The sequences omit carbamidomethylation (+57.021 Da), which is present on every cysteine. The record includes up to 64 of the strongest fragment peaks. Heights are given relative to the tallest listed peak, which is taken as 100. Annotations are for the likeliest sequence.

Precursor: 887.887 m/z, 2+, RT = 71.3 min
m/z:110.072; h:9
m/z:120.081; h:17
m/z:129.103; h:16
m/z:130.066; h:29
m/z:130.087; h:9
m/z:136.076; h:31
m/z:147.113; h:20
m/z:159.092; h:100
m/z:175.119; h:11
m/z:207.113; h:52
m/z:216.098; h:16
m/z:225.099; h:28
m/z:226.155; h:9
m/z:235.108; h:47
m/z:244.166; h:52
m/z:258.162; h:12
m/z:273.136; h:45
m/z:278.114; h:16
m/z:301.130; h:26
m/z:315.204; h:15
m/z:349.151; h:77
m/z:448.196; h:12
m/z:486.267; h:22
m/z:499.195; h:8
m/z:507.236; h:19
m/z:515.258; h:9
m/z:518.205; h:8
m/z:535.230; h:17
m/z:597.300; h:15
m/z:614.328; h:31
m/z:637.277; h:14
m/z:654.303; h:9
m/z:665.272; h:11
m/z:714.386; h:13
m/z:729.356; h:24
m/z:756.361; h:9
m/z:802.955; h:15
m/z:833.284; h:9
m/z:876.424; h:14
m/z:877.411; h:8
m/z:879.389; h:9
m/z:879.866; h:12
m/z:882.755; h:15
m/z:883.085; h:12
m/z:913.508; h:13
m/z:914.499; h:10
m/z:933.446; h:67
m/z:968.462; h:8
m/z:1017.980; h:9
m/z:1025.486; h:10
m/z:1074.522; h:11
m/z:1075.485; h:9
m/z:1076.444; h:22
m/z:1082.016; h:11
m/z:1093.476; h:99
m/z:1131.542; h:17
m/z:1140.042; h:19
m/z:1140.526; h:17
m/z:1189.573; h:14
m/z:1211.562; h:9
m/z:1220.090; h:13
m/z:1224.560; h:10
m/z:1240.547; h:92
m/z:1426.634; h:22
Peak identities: 147.113 = y1; 244.166 = y2; 315.204 = y3; 486.267 = y5; 614.328 = y6; 729.356 = y7; 876.424 = y8; 933.446 = y9; 1093.476 = y10; 1240.547 = y11; 1426.634 = y12; 235.108 = b2; 349.151 = b3; 535.230 = b4; 129.103 = y1-18; 130.087 = y1-17; 226.155 = y2-18; 597.300 = y6-17; 1076.444 = y10-17; 518.205 = b4-17; 665.272 = b5-17; 207.113 = a2; 507.236 = a4; 273.136 = int NW-28; 278.114 = int YN; 301.130 = int NW; 448.196 = int NWF; 120.081 = immonium F; 136.076 = immonium Y; 159.092 = immonium W
Best hit: AYNWFCGFDQGNAPK (firm)
Modified residues: only the fixed ones
Chemical formula: C81H107N21O23S
Theoretical neutral mass: 1773.7569 Da
Intensity explained: 70%
Bond coverage: 12 of 14
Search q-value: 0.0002
Protein's organism: Danio rerio
Order taken from the database: A1-Y2, G11-N12

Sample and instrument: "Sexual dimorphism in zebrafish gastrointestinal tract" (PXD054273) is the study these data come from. The sample comes from Danio rerio. Digested with trypsin. The fragmentation method was HCD, and the measurements were made on Q Exactive HF.